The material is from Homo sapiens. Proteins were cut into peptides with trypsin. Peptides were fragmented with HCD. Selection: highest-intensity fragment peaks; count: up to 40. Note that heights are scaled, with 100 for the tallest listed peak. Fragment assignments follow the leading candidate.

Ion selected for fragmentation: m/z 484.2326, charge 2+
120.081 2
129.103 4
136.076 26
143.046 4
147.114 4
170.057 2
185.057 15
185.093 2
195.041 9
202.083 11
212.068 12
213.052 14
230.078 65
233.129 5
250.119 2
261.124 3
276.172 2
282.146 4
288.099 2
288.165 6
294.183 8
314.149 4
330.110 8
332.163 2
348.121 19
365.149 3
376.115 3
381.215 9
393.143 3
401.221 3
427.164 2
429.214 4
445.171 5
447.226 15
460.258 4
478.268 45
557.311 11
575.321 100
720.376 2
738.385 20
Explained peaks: 147.11 = y1+, 294.18 = y2+, 381.22 = y3+, 478.27 = y4+, 575.32 = y5+, 288.17 = y5++, 738.39 = y6+, 230.08 = b2+, 393.14 = b3+, 129.10 = y1-H2O+, 276.17 = y2-H2O+, 460.26 = y4-H2O+, 557.31 = y5-H2O+, 720.38 = y6-H2O+, 212.07 = b2-H2O+, 213.05 = b2-NH3+, 376.12 = b3-NH3+, 202.08 = a2+, 365.15 = a3+, 185.09 = internal-PS, 233.13 = internal-YP-CO, 261.12 = internal-YP, 282.15 = internal-PPS, 314.15 = internal-PSF-H2O, 332.16 = internal-PSF, 429.21 = internal-PPSF, 120.08 = imm. F, 136.08 = imm. Y
Top hit: DNYPPSFK - 99%
Modified residues: none
Molecular formula: C45H62N10O14
Theoretical neutral mass: 966.4447 Da
Precursor mass error: +6.1 ppm
Share of listed intensity explained: 81%
From protein: Plasma alpha-L-fucosidase (FUCA2, Q9BTY2)
Organism: Homo sapiens
Residues the ladder does not order: D1-N2